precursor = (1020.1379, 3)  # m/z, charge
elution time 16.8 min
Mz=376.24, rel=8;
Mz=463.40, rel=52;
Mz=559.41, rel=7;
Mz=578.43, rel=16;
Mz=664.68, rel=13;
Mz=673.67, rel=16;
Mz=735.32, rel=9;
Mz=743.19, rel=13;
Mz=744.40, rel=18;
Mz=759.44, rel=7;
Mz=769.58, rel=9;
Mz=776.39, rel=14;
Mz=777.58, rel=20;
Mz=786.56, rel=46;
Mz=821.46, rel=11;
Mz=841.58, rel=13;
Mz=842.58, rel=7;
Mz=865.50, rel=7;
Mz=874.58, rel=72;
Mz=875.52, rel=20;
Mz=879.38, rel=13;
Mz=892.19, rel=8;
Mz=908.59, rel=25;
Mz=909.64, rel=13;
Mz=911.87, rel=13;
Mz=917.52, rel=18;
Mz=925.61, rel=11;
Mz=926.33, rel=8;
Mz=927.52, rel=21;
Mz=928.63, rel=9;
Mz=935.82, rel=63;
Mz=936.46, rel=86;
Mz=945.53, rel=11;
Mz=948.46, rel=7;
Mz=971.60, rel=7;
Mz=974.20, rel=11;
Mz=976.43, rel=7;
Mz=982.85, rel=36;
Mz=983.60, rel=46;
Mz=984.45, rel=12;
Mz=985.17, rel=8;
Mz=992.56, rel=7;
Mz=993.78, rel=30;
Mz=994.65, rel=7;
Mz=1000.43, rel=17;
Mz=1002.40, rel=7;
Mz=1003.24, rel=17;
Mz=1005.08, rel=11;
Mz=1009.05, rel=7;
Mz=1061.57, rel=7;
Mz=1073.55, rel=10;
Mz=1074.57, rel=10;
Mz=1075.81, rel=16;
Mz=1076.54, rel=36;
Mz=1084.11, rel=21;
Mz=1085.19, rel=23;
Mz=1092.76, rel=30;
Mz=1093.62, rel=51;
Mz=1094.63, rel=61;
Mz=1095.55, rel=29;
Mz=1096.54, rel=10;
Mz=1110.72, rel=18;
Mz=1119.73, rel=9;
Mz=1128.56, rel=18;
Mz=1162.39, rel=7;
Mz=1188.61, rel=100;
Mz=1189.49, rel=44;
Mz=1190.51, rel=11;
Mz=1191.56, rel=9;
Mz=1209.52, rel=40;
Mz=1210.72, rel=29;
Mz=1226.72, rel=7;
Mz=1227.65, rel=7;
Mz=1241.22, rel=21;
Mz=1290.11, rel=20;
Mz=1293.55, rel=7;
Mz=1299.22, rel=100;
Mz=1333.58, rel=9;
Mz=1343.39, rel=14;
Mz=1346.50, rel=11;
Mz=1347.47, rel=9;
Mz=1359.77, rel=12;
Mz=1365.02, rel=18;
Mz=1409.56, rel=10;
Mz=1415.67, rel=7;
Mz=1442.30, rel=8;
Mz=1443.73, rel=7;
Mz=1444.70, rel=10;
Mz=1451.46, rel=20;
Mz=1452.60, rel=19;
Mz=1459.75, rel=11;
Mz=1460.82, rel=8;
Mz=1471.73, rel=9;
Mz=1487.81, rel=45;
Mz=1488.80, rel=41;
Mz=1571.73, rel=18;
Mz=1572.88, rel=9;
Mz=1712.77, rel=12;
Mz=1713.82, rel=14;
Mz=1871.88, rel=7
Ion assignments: 376.24 is y1; 463.40 is y2; 578.43 is y3; 821.46 is y5; 908.59 is y6; 1094.63 is y8; 1209.52 is y9; 1571.73 is y12; 786.56 is y12(2+); 935.82 is y15(2+); 993.78 is y16(2+); 1365.02 is y24(2+); 759.44 is b6; 874.58 is b7; 945.53 is b8; 1073.55 is b9; 1188.61 is b10; 1359.77 is b12; 1487.81 is b13; 744.40 is b13(2+); 1712.77 is b15; 925.61 is b16(2+); 982.85 is b17(2+); 1119.73 is b20(2+); 1241.22 is b22(2+); 777.58 is y12-H2O(2+); 841.58 is y13-H2O(2+); 1084.11 is y18-H2O(2+); 1227.65 is b11-H2O; 974.20 is b17-H2O(2+); 1110.72 is b20-H2O(2+); 875.52 is b7 isotope; 909.64 is y6 isotope; 1095.55 is y8 isotope; 1189.49 is b10 isotope; 1488.80 is b13 isotope; 1572.88 is y12 isotope; 1713.82 is b15 isotope
Suggested sequence: (tmt)-TLNGGSDAQDGNQPQHN(deam)GESNEDSK(tmt), probability 0.98
Chemical formula: C116[13C]8H194N36[15N]2O52 | Calculated mass: 3057.3913 Da | Error: +0.2 ppm | Share of listed intensity explained: 51% | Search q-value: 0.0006 | Protein: PC4 and SFRS1-interacting protein (PSIP1, O75475) | Residues: 477-501 | Organism: Homo sapiens | Measured neutral mass: 3057.392 Da

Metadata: In terms of species, the sample is from Homo sapiens. Sample details: run type: fraction series; strain: Jurkat; material: cells; health: T-cell acute lymphoblastic leukemia cell line; time: 4 hours; tmt channels: vehicle (DMSO) x3, ALV1 1 µM, ALV2 1 µM; fraction: 19. Digestion was done with trypsin. Precursors were fragmented using CID; instrument: Orbitrap Fusion Lumos. Low-resolution MS/MS; allow 0.5 m/z on fragment masses.